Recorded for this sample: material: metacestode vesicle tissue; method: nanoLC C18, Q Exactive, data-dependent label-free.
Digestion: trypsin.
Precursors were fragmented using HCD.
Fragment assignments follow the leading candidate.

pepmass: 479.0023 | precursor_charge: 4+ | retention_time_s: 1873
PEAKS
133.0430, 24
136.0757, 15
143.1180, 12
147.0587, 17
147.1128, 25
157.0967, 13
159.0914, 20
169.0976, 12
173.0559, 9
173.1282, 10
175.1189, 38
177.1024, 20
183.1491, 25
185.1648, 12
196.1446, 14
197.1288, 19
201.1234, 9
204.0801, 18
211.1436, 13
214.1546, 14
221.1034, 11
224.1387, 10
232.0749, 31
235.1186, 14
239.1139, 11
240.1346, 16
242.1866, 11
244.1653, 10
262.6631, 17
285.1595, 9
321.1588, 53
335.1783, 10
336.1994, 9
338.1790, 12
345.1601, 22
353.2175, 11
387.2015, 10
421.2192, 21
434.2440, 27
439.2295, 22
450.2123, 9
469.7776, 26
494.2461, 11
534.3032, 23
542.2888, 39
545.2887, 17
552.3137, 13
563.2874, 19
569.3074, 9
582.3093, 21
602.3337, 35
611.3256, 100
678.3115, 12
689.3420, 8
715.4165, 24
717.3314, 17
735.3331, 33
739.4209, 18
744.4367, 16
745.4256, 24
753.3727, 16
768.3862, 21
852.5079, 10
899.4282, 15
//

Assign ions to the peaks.
y1 +R at 175.1189, y5 at 611.3256, y6 +K at 739.4209, y7 +L at 852.5079, y9(2+) +C(+57.02)A at 542.2888, b2 +LP at 211.1436, b4 +AA at 353.2175, b7 +FC(+57.02)G at 717.3314, a2 at 183.1491, a7 at 689.3420, PAA internal at 240.1346, IC(+57.02)A internal at 345.1601, PAAF internal at 387.2015, C(cam) immonium at 133.0430

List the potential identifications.
LPAAFC(+57.02)GIC(+57.02)ALKPTTHR - secure